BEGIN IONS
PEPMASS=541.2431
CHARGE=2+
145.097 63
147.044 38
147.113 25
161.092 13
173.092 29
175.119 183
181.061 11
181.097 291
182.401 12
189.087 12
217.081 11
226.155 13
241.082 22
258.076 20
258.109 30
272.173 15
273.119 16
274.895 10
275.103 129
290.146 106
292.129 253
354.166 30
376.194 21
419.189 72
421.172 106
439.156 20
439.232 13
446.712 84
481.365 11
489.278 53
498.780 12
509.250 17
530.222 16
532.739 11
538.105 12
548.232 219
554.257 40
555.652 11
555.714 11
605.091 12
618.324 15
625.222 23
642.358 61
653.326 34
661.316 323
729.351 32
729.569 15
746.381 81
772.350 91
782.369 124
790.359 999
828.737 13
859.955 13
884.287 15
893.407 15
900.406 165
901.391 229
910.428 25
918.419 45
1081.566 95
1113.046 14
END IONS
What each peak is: y1 (175.119), y2 (290.146), y3 (419.189), y4 (548.232), y5 (661.316), y6 (790.359), y7 (918.419), b2 (292.129), b3 (421.172), y2-17 (273.119), y4-18 (530.222), y6-18 (772.350), y7-18 (900.406), y7-17 (901.391), b2-17 (275.103), QE internal (258.109)
Putative IDs:
  YQEIEEDR (0.99)
Chemical formula: C45H68N12O19; Monoisotopic mass: 1080.4724 Da; Matched intensity: 66%; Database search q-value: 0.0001; Neutral mass: 1080.472 Da

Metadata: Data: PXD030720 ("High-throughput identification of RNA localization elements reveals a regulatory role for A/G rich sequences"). The biological source of the sample is Mus musculus. The study identifies RNA sequence elements in mouse 3′ UTRs that direct transcripts to neurites, using a massively parallel reporter assay in neuronal cell lines. Proteins binding the identified localization elements were found by pull-down with desthiobiotinylated RNA probes from lysates of differentiated CAD or N2a cells, followed by LC-MS/MS. The proteins underwent trypsin digestion. The measurements were made on Q Exactive HF. Charge deconvolution was applied to those fragments whose charge was readable.